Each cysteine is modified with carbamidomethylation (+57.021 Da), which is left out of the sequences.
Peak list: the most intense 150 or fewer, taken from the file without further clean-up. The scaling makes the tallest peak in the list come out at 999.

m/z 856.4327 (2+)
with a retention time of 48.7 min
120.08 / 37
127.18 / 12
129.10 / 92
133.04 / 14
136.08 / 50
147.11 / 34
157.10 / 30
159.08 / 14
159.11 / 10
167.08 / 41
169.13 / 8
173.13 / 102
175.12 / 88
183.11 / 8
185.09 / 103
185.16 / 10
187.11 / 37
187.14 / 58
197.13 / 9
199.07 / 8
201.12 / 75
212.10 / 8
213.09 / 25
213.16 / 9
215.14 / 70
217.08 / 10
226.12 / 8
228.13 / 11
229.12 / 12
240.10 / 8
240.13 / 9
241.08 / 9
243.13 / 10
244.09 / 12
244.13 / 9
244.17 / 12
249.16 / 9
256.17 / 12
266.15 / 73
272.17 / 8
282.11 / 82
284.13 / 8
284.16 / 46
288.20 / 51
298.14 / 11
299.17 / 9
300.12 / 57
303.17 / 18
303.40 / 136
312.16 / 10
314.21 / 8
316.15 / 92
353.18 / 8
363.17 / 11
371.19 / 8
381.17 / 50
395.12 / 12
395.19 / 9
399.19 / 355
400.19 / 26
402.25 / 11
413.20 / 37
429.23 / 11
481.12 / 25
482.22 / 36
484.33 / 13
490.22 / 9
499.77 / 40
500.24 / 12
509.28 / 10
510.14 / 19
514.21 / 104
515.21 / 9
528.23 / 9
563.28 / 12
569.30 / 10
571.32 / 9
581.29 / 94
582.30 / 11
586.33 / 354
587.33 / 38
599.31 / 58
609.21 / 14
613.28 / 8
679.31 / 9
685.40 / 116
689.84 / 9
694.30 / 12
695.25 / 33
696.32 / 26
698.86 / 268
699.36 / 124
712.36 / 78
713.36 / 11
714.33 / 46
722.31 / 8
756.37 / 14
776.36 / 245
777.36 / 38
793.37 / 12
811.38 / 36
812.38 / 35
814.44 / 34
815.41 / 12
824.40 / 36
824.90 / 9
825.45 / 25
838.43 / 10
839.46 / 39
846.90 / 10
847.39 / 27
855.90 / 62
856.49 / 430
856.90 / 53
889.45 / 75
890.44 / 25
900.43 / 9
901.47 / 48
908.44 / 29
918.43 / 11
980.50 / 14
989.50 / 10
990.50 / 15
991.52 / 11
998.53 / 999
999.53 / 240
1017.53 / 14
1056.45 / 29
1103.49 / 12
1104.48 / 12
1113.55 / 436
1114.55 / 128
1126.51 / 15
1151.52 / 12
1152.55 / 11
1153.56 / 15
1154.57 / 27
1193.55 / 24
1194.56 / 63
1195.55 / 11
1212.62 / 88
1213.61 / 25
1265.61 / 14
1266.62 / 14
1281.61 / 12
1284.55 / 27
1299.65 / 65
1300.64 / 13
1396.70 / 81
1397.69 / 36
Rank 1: SLDPSVDPSEVPSVQR, 99%
PTMs: none | Theoretical neutral mass: 1710.8424 Da | Error: +4.9 ppm | Backbone bonds with an ion: 13 of 15 | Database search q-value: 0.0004 | Organism: Stylophora pistillata | Stretches of unproven order: S1-L2, P12-S13
Explained peaks: 157.10: PS-CO internal; 159.11: SV-CO internal; 167.08: PS-H2O internal; 169.13: VP-CO internal; 173.13: a2; 175.12: y1; 183.11: b2-H2O; 185.09: PS internal; 187.11: SV internal; 197.13: VP internal; 199.07: SE-H2O internal; 201.12: b2; 213.09: DP internal; 217.08: SE internal; 228.13: VQ internal; 229.12: LD internal; 266.15: PSV-H2O internal; 282.11: DPS-H2O internal; 284.16: PSV internal; 298.14: b3-H2O; 300.12: DPS internal; 303.17: y2; 312.16: VDP internal; 316.15: b3; 395.19: b4-H2O; 399.19: DPSV internal; 400.19: DPSV internal iso1; 402.25: y3; 413.20: b4; 482.22: b5-H2O; 499.77: y9^2; 569.30: y5-NH3; 581.29: b6-H2O; 582.30: b6-H2O iso1; 586.33: y5; 587.33: y5 iso1; 599.31: b6; 685.40: y6; 696.32: b7-H2O; 698.86: y13^2; 699.36: y13^2 iso1; 714.33: b7; 756.37: y14^2; 793.37: b8-H2O; 811.38: b8; 812.38: b8 iso1; 814.44: y7; 901.47: y8; 980.50: y9-H2O; 998.53: y9; 999.53: y9 iso1; 1113.55: y10; 1114.55: y10 iso1; 1126.51: b11; 1212.62: y11; 1213.61: y11 iso1; 1299.65: y12; 1396.70: y13

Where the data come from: Proteolysis: trypsin. Fragmentation by HCD.